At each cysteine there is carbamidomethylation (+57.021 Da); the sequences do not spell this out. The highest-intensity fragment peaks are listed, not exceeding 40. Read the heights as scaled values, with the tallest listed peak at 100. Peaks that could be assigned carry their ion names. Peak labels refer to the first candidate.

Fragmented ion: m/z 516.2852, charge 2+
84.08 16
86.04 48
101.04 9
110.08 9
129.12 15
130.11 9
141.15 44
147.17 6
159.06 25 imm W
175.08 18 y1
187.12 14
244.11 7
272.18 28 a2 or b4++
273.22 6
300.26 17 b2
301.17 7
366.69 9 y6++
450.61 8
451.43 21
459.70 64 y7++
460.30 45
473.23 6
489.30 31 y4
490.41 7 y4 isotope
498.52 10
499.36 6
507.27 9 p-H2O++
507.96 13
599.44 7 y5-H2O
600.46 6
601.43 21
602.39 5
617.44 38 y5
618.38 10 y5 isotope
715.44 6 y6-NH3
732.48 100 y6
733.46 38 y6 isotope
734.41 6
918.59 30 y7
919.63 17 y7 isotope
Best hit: IWDKNVTR, 0.99
Modified residues: none
Calculated mass: 1030.5560 Da
Precursor error: -0.1 ppm
Share of listed intensity explained: 57%
Bond coverage: 5 of 7
Residues the ladder does not order: N5-T7

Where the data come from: Sample organism: Toxoplasma gondii. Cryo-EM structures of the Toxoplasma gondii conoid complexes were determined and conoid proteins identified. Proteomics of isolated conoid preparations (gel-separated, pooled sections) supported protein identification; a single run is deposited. The enzyme used for digestion was trypsin. Acquired on Orbitrap Eclipse. Expect fragment mass errors of up to 0.5 m/z.